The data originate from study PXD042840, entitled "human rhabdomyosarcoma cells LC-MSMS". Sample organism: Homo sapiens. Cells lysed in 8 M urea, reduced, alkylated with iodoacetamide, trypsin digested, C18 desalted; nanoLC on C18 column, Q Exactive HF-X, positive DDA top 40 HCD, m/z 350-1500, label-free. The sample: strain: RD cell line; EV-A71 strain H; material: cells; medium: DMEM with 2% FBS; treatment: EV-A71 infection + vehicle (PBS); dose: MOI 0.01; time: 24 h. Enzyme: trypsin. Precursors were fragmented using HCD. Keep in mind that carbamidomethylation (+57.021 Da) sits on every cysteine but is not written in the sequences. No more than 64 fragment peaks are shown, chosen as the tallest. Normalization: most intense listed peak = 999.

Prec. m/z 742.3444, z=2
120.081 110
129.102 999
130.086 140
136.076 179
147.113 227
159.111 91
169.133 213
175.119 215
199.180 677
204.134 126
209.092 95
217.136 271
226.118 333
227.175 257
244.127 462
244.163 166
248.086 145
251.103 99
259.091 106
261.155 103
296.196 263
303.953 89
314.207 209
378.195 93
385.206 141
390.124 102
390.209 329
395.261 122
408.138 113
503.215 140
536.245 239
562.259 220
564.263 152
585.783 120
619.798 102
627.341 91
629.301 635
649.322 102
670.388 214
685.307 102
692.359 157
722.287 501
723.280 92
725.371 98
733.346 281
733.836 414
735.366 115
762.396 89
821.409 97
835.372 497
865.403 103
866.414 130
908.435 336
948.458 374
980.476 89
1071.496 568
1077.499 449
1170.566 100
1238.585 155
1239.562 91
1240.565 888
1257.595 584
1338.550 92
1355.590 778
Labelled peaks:
175.119	y1+ +R
390.209	y3+ +NT
562.259	y5+ +GD
722.287	y6+ +C
835.372	y7+ +L
948.458	y8+ +L
1077.499	y9+ +E
1240.565	y10+ +Y
1355.590	y11+ +N[Deamidated]
244.127	b2+ +KN[Deamidated]
649.322	b5+ +YEL
762.396	b6+ +L
1338.550	y11-NH3+
226.118	b2-H2O+
733.346	prec-H2O++
733.836	prec-NH3++
199.180	int(LL-CO)
227.175	int(LL)
408.138	int(N[Deamidated]YE)
136.076	immonium Y
Candidate sequences:
#1 KN[Deamidated]YELLCGDNTR 0.99
Elemental formula: C61H98N18O23S
Calculated monoisotopic mass: 1482.6773 Da
Precursor mass error: -2.1 ppm
Explained intensity: 46%
Backbone bonds with an ion: 9 of 11
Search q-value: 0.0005
Source protein: Serotransferrin (TF, Q29443)
Protein positions: 244-255
Protein's organism: Bos taurus
Stretches of unproven order: G8-D9, N10-T11